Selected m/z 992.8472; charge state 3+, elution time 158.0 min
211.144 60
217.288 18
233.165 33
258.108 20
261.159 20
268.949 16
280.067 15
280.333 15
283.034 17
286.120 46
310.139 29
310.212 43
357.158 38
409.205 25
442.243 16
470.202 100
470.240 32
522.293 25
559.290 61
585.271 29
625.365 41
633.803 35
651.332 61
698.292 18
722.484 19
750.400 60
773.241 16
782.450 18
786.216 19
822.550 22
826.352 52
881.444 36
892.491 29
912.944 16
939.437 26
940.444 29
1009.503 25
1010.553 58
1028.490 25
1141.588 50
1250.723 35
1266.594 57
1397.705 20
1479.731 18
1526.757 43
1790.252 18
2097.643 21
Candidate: FLPPDVLEVMQQEPIVLPAWDPMGALA - 90%
Modified residues: none
Chemical formula: C139H214N30O38S2
Calculated monoisotopic mass: 2975.5177 Da
Explained intensity: 49%
Bonds covered: 8 of 26
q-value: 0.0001
Organism: Sparus aurata
Order taken from the database: F1-L2, P3-L7, E8-V9, P14-L17, P18-D21, P22-A27
Ion assignments:
- y6, 559.290
- y10, 1028.490
- b2, 261.159
- b7, 782.450
- b9, 1010.553
- b10, 1141.588
- b12, 1397.705
- b13, 1526.757
- a2, 233.165
- PMG internal, 286.120
- PPD internal, 310.139
- PIV internal, 310.212
- PMGA internal, 357.158
- PPDV internal, 409.205
- PAWD internal, 470.202
- PMGAL internal, 470.240
- PPDVL internal, 522.293
- PPDVLE internal, 651.332
- PAWDPM internal, 698.292

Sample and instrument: The specimen is from Sparus aurata. Recorded for this sample: material: liver; trial: net handling; time: 45 days. Enzymatic digestion was performed using trypsin. Acquisition instrument: Q Exactive.